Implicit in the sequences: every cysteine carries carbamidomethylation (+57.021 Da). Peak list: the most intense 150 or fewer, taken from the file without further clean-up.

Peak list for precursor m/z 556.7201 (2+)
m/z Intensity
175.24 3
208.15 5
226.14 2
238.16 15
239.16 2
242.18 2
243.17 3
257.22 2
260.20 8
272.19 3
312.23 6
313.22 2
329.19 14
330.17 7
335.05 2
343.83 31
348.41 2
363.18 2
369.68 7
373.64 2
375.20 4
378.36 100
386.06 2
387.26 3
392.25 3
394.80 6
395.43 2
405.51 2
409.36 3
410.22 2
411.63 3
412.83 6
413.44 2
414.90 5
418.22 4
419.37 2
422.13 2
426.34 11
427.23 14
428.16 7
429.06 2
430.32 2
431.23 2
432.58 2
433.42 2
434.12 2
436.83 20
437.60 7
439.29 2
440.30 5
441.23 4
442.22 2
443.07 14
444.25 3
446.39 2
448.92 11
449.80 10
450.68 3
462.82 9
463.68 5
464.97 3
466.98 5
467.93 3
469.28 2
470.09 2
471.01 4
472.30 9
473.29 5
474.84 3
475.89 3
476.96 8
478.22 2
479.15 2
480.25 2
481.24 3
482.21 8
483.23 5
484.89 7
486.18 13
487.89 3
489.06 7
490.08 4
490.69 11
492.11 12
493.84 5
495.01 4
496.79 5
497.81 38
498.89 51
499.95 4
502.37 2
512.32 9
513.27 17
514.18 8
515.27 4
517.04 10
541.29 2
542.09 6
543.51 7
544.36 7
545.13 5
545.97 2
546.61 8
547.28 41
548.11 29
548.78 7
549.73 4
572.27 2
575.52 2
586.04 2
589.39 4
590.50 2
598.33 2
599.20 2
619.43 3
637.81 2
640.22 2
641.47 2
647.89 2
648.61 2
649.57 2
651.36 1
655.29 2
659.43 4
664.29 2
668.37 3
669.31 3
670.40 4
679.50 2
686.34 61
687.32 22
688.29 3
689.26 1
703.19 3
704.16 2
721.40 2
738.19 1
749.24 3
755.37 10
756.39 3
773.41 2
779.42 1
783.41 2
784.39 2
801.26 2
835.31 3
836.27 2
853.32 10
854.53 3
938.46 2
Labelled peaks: 175.24 y1 +R, 312.23 y2 +H, 426.34 y3 +N, 686.34 y5 +PY, 343.83 y5++, 853.32 y6 +S[+79.9663], 260.20 b2 +VC, 427.23 b3 +S[+79.9663], 687.32 b5 +PY, 938.46 b7 +NH, 755.37 y6-H3PO4, 378.36 y6-H3PO4++, 329.19 b3-H3PO4, 783.41 b6-H2O, 547.28 parent-H2O++, 688.29 b5 iso1, 756.39 y6-H3PO4 iso1
Best hit: VCS[+79.9663]PYNHR (secure)
Molecular formula: C43H66N15O16PS; Mass error: -1.2 ppm; Species: Mus musculus

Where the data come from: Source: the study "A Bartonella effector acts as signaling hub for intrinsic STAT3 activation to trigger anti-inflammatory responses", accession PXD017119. The origin of the sample is Mus musculus. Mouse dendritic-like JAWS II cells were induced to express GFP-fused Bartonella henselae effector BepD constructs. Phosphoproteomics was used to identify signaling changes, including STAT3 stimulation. Recorded for this sample: strain: JAWS II; extract: TiO2 phosphopeptide enrichment. Data acquired on LTQ Orbitrap Elite. The fragment scans are low resolution (about ±0.5 m/z).